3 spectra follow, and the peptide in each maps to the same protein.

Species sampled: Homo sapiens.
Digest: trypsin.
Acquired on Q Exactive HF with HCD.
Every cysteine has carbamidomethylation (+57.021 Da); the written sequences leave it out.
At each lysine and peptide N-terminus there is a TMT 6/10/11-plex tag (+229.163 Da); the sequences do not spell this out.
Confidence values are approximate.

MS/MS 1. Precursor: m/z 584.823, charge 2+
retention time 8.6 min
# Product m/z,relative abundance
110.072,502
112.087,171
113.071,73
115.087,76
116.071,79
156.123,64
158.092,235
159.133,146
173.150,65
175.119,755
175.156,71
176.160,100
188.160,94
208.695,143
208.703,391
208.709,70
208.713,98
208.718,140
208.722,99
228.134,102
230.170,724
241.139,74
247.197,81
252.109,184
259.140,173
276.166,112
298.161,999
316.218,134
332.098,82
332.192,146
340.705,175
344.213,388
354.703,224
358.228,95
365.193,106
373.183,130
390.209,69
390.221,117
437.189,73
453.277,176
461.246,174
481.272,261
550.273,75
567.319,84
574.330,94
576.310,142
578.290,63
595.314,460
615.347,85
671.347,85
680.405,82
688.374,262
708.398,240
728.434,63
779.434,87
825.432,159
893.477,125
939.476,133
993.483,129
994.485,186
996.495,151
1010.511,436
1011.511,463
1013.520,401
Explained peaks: 110.072 is Imm-H, 112.087 is Imm-R-NH3, 158.092 is y1-NH3, 175.119 is y1, 228.134 is internal-NI, 230.170 is cleaved tag, 252.109 is internal-HN, 259.140 is y2-NH3, 276.166 is y2, 316.218 is a1, 344.213 is b1, 354.703 is b4++, 365.193 is internal-HNI, 373.183 is y3-NH3, 390.209 is y3, 390.221 is b5++, 453.277 is a2, 461.246 is y4, 481.272 is b2, 567.319 is a3, 574.330 is y5, 576.310 is precursor-NH3++, 578.290 is b3-NH3, 595.314 is b3, 671.347 is y6-NH3, 680.405 is a4, 688.374 is y6, 708.398 is b4, 779.434 is b5, 825.432 is y7, 893.477 is b6
Sequence: NHNIANTR, probability 99%

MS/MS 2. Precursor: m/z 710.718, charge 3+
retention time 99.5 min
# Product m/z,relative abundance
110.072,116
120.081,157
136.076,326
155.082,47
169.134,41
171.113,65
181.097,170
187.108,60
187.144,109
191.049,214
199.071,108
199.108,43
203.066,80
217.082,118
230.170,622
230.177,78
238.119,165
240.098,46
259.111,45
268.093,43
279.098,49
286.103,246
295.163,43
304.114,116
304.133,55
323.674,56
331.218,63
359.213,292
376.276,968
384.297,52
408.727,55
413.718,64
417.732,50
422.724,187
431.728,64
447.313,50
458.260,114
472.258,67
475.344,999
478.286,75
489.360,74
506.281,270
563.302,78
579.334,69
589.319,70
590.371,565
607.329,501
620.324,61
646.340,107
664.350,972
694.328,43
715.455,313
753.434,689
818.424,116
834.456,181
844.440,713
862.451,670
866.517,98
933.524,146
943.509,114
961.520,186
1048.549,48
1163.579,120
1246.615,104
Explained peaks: 120.081 is Imm-F, 136.076 is Imm-Y, 155.082 is internal-GP, 171.113 is internal-PT-CO, 181.097 is internal-PT-H2O, 187.108 is internal-VS, 199.071 is internal-DT-H2O, 199.108 is internal-PT, 203.066 is internal-SD, 217.082 is internal-DT, 230.170 is cleaved tag, 279.098 is internal-YD, 286.103 is internal-SDT-H2O, 304.114 is internal-SDT, 331.218 is a1, 359.213 is b1, 376.276 is y1, 475.344 is y2, 478.286 is a2, 506.281 is b2, 579.334 is a3, 589.319 is b3-H2O, 590.371 is y3, 607.329 is b3, 646.340 is b4-H2O, 664.350 is b4, 753.434 is y4, 834.456 is a6, 844.440 is b6-H2O, 862.451 is b6, 866.517 is y5, 933.524 is a7, 943.509 is b7-H2O, 961.520 is b7, 1048.549 is b8, 1163.579 is b9, 1246.615 is b10-H2O
Sequence: EFTGPTVSDTLYDVK, probability 99%

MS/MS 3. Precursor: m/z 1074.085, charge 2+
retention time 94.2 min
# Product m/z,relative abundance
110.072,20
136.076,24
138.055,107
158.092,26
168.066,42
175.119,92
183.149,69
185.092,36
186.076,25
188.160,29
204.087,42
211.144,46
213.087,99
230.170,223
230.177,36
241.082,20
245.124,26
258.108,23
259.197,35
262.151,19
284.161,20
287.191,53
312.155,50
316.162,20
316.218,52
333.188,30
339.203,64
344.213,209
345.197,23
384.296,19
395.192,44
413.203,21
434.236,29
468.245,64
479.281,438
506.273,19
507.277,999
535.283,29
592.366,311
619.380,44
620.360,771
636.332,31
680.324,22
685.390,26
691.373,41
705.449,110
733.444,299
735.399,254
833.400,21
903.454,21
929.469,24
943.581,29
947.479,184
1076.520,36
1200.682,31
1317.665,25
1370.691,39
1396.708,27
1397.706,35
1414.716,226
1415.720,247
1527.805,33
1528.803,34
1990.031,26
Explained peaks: 136.076 is Imm-Y, 158.092 is y1-NH3, 175.119 is y1, 183.149 is internal-IP-CO, 185.092 is internal-PD-CO, 211.144 is internal-IP, 213.087 is internal-PD, 230.170 is cleaved tag, 245.124 is y2-NH3, 258.108 is internal-QE, 259.197 is a1, 262.151 is y2, 287.191 is b1, 312.155 is internal-PDV, 316.162 is y3-NH3, 316.218 is a2, 333.188 is y3, 339.203 is internal-PIQ, 344.213 is b2, 413.203 is internal-PDVT, 434.236 is y4, 468.245 is internal-PIQE, 479.281 is a3, 507.277 is b3, 535.283 is y5, 592.366 is a4, 620.360 is b4, 636.332 is y6, 680.324 is internal-PIQEPD, 705.449 is a5, 733.444 is b5, 735.399 is y7, 833.400 is y8-NH3, 929.469 is y9-H2O, 943.581 is b7, 947.479 is y9, 1076.520 is y10, 1200.682 is b9, 1317.665 is y12, 1396.708 is y13-H2O, 1397.706 is y13-H2O iso1, 1414.716 is y13, 1415.720 is y13 iso1, 1527.805 is y14, 1528.803 is y14 iso1
Sequence: GGYIIPIQEPDVTTTASR, probability 99%

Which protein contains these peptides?
Sucrase-isomaltase, intestinal (SI, P14410).